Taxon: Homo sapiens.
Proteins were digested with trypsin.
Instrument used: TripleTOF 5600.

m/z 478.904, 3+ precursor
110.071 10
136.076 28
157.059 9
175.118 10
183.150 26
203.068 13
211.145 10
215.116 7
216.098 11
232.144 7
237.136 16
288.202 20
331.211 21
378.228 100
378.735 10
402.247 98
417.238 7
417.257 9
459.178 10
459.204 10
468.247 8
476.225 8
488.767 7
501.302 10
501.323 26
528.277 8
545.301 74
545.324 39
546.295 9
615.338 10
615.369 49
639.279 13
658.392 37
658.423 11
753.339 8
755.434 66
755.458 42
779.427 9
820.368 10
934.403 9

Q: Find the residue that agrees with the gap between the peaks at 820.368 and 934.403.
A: gap=114.035; residue=asparagine (N); residue mass=114.043

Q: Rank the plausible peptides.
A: {"SQGGEPTYNVAVGR": 0.99}

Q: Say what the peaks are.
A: 136.076: Y immonium; 175.118: y1; 215.116: y2-NH3; 216.098: b2; 232.144: y2; 331.211: y3; 402.247: y4; 459.178: b5; 488.767: y9 2+; 501.323: y5; 615.369: y6; 639.279: b7-H2O; 820.368: b8; 934.403: b9